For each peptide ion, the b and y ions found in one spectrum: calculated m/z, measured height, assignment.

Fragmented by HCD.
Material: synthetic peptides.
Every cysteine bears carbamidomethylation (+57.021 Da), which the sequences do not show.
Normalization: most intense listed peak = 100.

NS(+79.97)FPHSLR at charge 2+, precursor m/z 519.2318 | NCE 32
175.119 9 <y1>
256.651 5 <y4++>
282.049 2 <b2>
288.203 3 <y2>
305.177 27 <y5++>
375.235 13 <y3>
378.711 2 <y6++>
512.294 17 <y4>
609.347 100 <y5>
756.415 4 <y6>

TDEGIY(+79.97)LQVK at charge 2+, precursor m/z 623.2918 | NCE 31
147.113 15 <y1>
217.082 83 <b2>
246.181 14 <y2>
346.124 12 <b3>
374.240 14 <y3>
403.146 14 <b4>
422.222 14 <y6++>
450.733 10 <y7++>
487.324 25 <y4>
515.254 3 <y8++>
516.230 3 <b5>
730.354 100 <y5>
759.260 2 <b6>
843.438 22 <y6>
900.459 89 <y7>
1029.502 18 <y8>
1144.529 7 <y9>

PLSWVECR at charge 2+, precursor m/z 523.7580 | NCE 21
175.119 2 <y1>
211.144 48 <b2>
298.176 17 <b3>
335.150 8 <y2>
418.690 2 <y6++>
464.192 14 <y3>
475.232 3 <y7++>
484.255 7 <b4>
563.261 20 <y4>
583.324 6 <b5>
712.366 4 <b6>
749.340 19 <y5>
836.372 100 <y6>
949.456 11 <y7>

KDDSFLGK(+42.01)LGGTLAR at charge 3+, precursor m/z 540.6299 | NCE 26
175.119 2 <y1>
246.156 2 <y2>
344.211 5 <y7++>
359.240 3 <y3>
429.264 2 <y8++>
457.775 2 <y9++>
460.288 4 <y4>
467.237 16 <b8++>
517.309 19 <y5>
523.779 2 <b9++>
552.290 2 <b10++>
574.331 100 <y6>
593.257 5 <b5>
687.415 40 <y7>
706.341 9 <b6>
763.362 5 <b7>
857.520 2 <y8>
914.542 3 <y9>
933.468 39 <b8>
1046.552 3 <b9>

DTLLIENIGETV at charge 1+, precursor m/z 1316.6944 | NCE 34
217.082 4 <b2>
219.134 5 <y2>
330.166 67 <b3>
443.250 100 <b4>
556.334 30 <b5>
632.325 3 <y6>
685.377 18 <b6>
799.420 14 <b7>
912.504 24 <b8>

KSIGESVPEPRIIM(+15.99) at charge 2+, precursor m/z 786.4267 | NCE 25
166.053 4 <y1>
216.134 6 <b2>
279.137 3 <y2>
329.218 6 <b3>
386.240 2 <b4>
515.282 13 <b5>
602.314 7 <b6>
645.375 35 <y5>
647.362 4 <b12++>
678.863 2 <y12++>
701.383 50 <b7>
703.904 18 <b13++>
722.379 3 <y13++>
774.418 2 <y6>
871.471 100 <y7>
927.478 18 <b9>
970.539 10 <y8>
1057.571 15 <y9>
1186.614 4 <y10>
1243.635 11 <y11>
1356.719 6 <y12>
1443.751 5 <y13>

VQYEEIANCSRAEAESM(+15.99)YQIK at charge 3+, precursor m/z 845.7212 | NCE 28
147.113 7 <y1>
228.134 59 <b2>
260.197 8 <y2>
388.255 3 <y3>
391.198 8 <b3>
520.240 3 <b4>
551.319 4 <y4>
649.283 6 <b5>
714.843 3 <y12++>
785.386 7 <y6>
794.858 4 <y13++>
833.404 4 <b7>
851.880 18 <y14++>
887.398 48 <y15++>
943.940 26 <y16++>
985.466 5 <y8>
1008.462 35 <y17++>
1072.983 46 <y18++>
1114.509 3 <y9>
1154.515 100 <y19++>
1185.546 3 <y10>

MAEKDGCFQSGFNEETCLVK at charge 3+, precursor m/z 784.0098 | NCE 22
147.113 49 <y1>
203.085 31 <b2>
246.181 24 <y2>
332.127 18 <b3>
359.265 11 <y3>
460.222 4 <b4>
470.189 13 <b8++>
496.740 18 <y8++>
519.296 20 <y4>
534.218 67 <b9++>
570.274 16 <y9++>
575.249 11 <b5>
577.734 42 <b10++>
598.784 7 <y10++>
606.245 16 <b11++>
620.344 33 <y5>
642.300 36 <y11++>
679.779 36 <b12++>
706.330 22 <y12++>
736.800 31 <b13++>
749.386 60 <y6>
779.864 16 <y13++>
792.302 33 <b7>
801.322 36 <b14++>
865.843 7 <b15++>
878.429 58 <y7>
888.390 7 <y15++>
916.367 5 <b16++>
939.370 33 <b8>
945.904 4 <y16++>
992.472 100 <y8>
1009.951 16 <y17++>
1052.924 9 <b18++>
1067.428 29 <b9>
1074.472 38 <y18++>
1102.458 22 <b19++>
1109.991 24 <y19++>
1139.540 31 <y9>
1154.460 18 <b10>
1196.562 51 <y10>
1211.482 18 <b11>
1283.594 75 <y11>
1358.550 7 <b12>
1411.652 5 <y12>

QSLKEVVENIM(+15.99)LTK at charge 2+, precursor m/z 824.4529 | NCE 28
147.113 20 <y1>
216.098 20 <b2>
248.160 40 <y2>
329.182 30 <b3>
361.245 30 <y3>
508.280 30 <y4>
586.320 20 <b5>
644.334 20 <b11++>
660.366 40 <y11++>
685.388 20 <b6>
716.908 20 <y12++>
735.407 30 <y6>
751.400 10 <b13++>
760.424 10 <y13++>
784.456 100 <b7>
864.450 50 <y7>
963.518 80 <y8>
1062.586 60 <y9>
1191.629 80 <y10>
1319.724 40 <y11>

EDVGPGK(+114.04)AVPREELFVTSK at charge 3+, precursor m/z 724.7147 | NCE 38
147.113 49 <y1>
234.145 78 <y2>
245.077 100 <b2>
291.168 4 <y5++>
335.193 66 <y3>
344.145 5 <b3>
434.261 12 <y4>
581.329 10 <y5>
603.330 19 <y10++>
652.864 13 <y11++>
688.383 25 <y12++>
809.452 14 <y13++>
837.962 22 <y14++>
886.489 35 <y15++>
914.999 27 <y16++>
952.499 5 <y8>
1205.652 27 <y10>
1304.721 9 <y11>
1375.758 13 <y12>

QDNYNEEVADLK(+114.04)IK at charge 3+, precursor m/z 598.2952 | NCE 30
147.113 31 <y1>
244.093 13 <b2>
260.197 20 <y2>
308.213 3 <y4++>
358.136 6 <b3>
401.245 5 <y6++>
450.779 5 <y7++>
502.335 38 <y3>
521.199 14 <b4>
615.419 35 <y4>
635.242 11 <b5>
730.446 69 <y5>
764.285 18 <b6>
801.483 100 <y6>
893.327 34 <b7>
900.551 35 <y7>
1029.594 9 <y8>

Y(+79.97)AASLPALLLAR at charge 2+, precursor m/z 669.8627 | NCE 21
175.119 1 <y1>
246.156 4 <y2>
315.074 14 <b2>
359.240 7 <y3>
377.253 2 <y7++>
386.111 15 <b3>
472.324 6 <y4>
473.143 12 <b4>
512.829 2 <y10++>
585.408 2 <y5>
586.227 26 <b5>
656.445 2 <y6>
753.498 100 <y7>
866.582 13 <y8>
867.401 2 <b8>
953.614 17 <y9>
980.485 3 <b9>
1024.651 7 <y10>
1093.569 1 <b10>